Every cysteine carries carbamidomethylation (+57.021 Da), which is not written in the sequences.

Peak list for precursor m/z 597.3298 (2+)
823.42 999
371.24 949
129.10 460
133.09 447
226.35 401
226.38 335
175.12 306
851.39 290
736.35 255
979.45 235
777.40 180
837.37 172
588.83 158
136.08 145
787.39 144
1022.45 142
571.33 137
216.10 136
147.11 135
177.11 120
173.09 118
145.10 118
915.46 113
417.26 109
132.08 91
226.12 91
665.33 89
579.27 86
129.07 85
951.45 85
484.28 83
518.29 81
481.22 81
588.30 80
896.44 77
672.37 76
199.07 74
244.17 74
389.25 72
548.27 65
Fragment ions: y(1) +R 175.12 | y(3) +PV 371.24 | y(7) 777.40 | b(3) +FLR 417.26 | b(7) 823.42
Assignment: FLRPGHDPVR
Reliability: 90%
Not ruled out: none
Error: -1.2 ppm
Bonds covered: 3 of 9
Protein: LLGL scribble cell polarity complex component 2 (LLGL2, Q6P1M3)
Taxon: Homo sapiens
Precursor neutral mass: 1192.645 Da
Order not shown by the fragments: F1-R3, P4-D7, P8-V9

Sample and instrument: Species: Homo sapiens. Sample details: strain: MCF7; material: cells; extract: pan-14-3-3 immunoprecipitation. Proteins were digested with trypsin. The fragmentation method was HCD, and the measurements were made on Orbitrap Exploris 480.